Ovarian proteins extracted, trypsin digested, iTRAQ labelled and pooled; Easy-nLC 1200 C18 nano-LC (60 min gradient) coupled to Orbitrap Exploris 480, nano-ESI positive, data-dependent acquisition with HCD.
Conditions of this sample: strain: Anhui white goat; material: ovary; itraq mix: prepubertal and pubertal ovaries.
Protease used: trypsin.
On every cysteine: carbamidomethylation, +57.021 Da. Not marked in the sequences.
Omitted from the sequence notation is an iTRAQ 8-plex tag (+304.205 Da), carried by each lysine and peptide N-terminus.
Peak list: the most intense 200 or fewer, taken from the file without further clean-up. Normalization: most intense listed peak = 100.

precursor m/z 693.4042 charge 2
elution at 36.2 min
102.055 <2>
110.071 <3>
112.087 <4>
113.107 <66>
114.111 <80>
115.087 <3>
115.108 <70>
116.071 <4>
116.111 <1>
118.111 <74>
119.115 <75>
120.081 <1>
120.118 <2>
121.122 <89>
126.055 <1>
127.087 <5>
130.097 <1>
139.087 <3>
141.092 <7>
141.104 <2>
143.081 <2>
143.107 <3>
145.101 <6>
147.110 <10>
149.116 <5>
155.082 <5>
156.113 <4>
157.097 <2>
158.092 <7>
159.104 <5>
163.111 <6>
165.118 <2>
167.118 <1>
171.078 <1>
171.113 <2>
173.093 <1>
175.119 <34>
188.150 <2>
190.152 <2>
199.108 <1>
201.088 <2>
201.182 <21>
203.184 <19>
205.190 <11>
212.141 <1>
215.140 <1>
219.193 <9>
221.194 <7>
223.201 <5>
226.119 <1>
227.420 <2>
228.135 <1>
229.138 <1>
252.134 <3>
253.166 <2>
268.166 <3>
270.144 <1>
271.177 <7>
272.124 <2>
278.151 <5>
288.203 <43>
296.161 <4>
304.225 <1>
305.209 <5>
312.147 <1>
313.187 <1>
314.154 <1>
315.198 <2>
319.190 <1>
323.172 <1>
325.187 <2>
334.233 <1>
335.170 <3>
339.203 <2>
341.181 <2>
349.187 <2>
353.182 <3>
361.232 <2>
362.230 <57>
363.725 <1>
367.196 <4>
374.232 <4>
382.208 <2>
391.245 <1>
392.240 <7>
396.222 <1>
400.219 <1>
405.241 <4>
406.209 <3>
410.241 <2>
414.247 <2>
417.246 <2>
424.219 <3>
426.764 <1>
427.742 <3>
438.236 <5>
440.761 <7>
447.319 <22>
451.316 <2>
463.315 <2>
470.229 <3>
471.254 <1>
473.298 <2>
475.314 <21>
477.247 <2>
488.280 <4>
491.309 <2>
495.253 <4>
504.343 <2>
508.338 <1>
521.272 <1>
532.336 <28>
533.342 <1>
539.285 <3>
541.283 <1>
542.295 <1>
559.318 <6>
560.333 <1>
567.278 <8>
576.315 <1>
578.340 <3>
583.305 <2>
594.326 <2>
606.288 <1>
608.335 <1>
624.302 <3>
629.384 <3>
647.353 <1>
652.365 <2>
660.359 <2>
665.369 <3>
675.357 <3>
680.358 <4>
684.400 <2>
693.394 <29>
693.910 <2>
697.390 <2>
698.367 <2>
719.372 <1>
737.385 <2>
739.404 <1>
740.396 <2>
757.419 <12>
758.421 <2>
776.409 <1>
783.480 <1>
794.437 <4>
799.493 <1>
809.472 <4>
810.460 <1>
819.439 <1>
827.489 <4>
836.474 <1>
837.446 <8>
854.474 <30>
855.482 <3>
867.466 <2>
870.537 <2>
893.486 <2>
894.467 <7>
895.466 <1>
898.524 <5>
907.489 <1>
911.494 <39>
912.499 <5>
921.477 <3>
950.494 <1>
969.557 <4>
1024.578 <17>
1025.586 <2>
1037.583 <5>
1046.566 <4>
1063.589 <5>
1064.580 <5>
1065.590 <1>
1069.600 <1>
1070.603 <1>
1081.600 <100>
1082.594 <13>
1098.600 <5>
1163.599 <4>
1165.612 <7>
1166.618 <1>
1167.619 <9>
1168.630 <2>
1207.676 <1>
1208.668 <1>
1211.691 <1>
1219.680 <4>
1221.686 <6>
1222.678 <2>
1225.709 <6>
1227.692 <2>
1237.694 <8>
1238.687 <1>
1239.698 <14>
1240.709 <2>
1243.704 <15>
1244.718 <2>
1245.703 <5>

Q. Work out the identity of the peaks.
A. 175.119 = y1 | 288.203 = y2 | 417.246 = y3 | 488.280 = y4 | 559.318 = y5 | 660.359 = y6 | 757.419 = y7 | 854.474 = y8 | 427.742 = y8²⁺ | 911.494 = y9 | 1024.578 = y10 | 362.230 = b1 | 475.314 = b2 | 532.336 = b3 | 629.384 = b4 | 827.489 = b6 | 898.524 = b7 | 969.557 = b8 | 1098.600 = b9 | 1211.691 = b10 | 158.092 = y1-NH3 | 271.177 = y2-NH3 | 400.219 = y3-NH3 | 471.254 = y4-NH3 | 542.295 = y5-NH3 | 739.404 = y7-H2O | 740.396 = y7-NH3 | 836.474 = y8-H2O | 837.446 = y8-NH3 | 893.486 = y9-H2O | 894.467 = y9-NH3 | 809.472 = b6-H2O | 334.233 = a1 | 447.319 = a2 | 504.343 = a3 | 799.493 = a6 | 1070.603 = a9 | 684.400 = prec-H2O²⁺ | 115.087 = int AA-CO | 127.087 = int GP-CO | 143.081 = int AA | 155.082 = int GP | 171.113 = int LG | 199.108 = int PT | 252.134 = int GPP | 268.166 = int LGP | 270.144 = int PTA | 272.124 = int AAE | 278.151 = int PPT-H2O | 296.161 = int PPT | 341.181 = int PTAA | 353.182 = int GPPT | 367.196 = int PPTA | 438.236 = int PPTAA | 567.278 = int PPTAAE | 583.305 = int PTAAEL | 102.055 = E immonium | 112.087 = R-NH3 immonium | 305.209 = whole tag | 113.107 = reporter ion | 114.111 = reporter ion | 115.108 = reporter ion | 116.111 = reporter ion | 118.111 = reporter ion | 119.115 = reporter ion | 120.118 = reporter ion | 121.122 = reporter ion | 533.342 = b3 iso1 | 758.421 = y7 iso1 | 855.482 = y8 iso1 | 895.466 = y9-NH3 iso1 | 912.499 = y9 iso1 | 1025.586 = y10 iso1

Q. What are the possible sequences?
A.
#1 GLGPPTAAELR | 0.99

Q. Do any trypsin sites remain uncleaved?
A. The peptide contains none.